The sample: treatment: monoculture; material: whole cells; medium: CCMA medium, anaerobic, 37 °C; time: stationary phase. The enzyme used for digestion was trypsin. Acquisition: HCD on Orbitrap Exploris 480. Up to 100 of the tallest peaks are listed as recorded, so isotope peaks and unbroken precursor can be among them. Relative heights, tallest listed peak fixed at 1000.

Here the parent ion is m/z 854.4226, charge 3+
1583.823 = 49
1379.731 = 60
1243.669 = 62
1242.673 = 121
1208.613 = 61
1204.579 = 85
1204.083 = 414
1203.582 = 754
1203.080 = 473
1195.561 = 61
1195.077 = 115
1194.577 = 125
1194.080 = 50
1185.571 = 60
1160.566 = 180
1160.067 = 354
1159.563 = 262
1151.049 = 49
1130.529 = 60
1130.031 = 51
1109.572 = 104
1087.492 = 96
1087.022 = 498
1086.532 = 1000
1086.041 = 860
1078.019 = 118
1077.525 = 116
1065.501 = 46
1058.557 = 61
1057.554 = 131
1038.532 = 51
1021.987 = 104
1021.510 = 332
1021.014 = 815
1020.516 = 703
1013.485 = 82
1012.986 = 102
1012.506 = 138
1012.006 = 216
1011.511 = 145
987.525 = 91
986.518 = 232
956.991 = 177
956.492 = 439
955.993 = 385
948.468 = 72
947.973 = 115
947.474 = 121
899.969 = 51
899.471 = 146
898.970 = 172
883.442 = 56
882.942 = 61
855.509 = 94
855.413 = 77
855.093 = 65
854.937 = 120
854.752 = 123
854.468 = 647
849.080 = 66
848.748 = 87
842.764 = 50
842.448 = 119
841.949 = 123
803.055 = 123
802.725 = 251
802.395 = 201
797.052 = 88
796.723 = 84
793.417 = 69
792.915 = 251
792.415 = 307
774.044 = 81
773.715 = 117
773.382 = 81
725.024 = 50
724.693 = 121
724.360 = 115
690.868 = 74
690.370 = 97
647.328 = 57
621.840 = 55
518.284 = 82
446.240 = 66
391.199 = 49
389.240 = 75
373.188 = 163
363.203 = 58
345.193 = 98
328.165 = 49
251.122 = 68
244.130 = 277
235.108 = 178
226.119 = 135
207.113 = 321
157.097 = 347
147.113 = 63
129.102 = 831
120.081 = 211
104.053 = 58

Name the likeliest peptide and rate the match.
GVSFMENNVGFHGKAPNKEELEK
Estimated probability: 0.99

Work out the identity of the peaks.
mz,ion
147.113,y1+
389.240,y3+
518.284,y4+
647.328,y5+
986.518,y8+
1057.554,y9+
1242.673,y11+
621.840,y11++
1379.731,y12+
690.370,y12++
1583.823,y14+
792.415,y14++
841.949,y15++
898.970,y16++
955.993,y17++
1020.516,y18++
1086.041,y19++
1159.563,y20++
773.382,y20+++
1203.080,y21++
802.395,y21+++
157.097,b2+
244.130,b3+
391.199,b4+
947.474,y17-NH3++
1011.511,y18-H2O++
1012.006,y18-NH3++
1077.525,y19-NH3++
1151.049,y20-NH3++
1194.080,y21-H2O++
1194.577,y21-NH3++
226.119,b3-H2O+
373.188,b4-H2O+
129.102,a2+
363.203,a4+
848.748,prec-NH3+++
207.113,internal-SF-CO
235.108,internal-SF
328.165,internal-NNV
104.053,imm M
120.081,imm F
690.868,y12++ iso1
773.715,y20+++ iso1
774.044,y20+++ iso2
792.915,y14++ iso1
793.417,y14++ iso2
802.725,y21+++ iso1
803.055,y21+++ iso2
842.448,y15++ iso1
849.080,prec-NH3+++ iso1
899.471,y16++ iso1
899.969,y16++ iso2
947.973,y17-NH3++ iso1
948.468,y17-NH3++ iso2
956.492,y17++ iso1
956.991,y17++ iso2
987.525,y8+ iso1
1012.506,y18-NH3++ iso1
1021.014,y18++ iso1
1021.510,y18++ iso2
1058.557,y9+ iso1
1078.019,y19-NH3++ iso1
1160.067,y20++ iso1
1160.566,y20++ iso2
1195.077,y21-NH3++ iso1
1203.582,y21++ iso1
1204.083,y21++ iso2
1204.579,y21++ iso3
1243.669,y11+ iso1